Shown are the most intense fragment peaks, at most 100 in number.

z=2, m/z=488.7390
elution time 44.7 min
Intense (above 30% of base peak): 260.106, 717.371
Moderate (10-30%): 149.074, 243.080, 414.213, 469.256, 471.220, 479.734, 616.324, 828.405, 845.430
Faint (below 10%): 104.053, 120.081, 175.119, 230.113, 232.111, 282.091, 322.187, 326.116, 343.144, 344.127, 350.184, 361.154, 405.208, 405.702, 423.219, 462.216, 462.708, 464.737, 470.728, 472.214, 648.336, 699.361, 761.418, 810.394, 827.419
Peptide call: MQTFFFR
ID confidence: confident
Modifications: none; Theoretical neutral mass: 975.4637 Da; Error: -0.2 ppm; Matched intensity: 85%; Bond coverage: 6 of 6; Observed mass: 975.463 Da; Order not fixed by the main ion series: none
Assignments:
m/z 717.371: y5
m/z 260.106: b2
m/z 616.324: y4
m/z 479.734: prec-H2O++
m/z 845.430: y6
m/z 243.080: b2-NH3
m/z 414.213: y6-H2O++
m/z 469.256: y3
m/z 828.405: y6-NH3
m/z 361.154: b3
m/z 322.187: y2
m/z 827.419: y6-H2O
m/z 699.361: y5-H2O
m/z 175.119: y1
m/z 423.219: y6++
m/z 232.111: a2
m/z 104.053: imm(M)
m/z 343.144: b3-H2O
m/z 120.081: imm(F)
m/z 350.184: y5-H2O++
m/z 344.127: b3-NH3
m/z 230.113: int. QT

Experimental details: Conditions of this sample: run type: standard. Note that fragmentation was by HCD. No biological sample was used; the peptides were synthesised.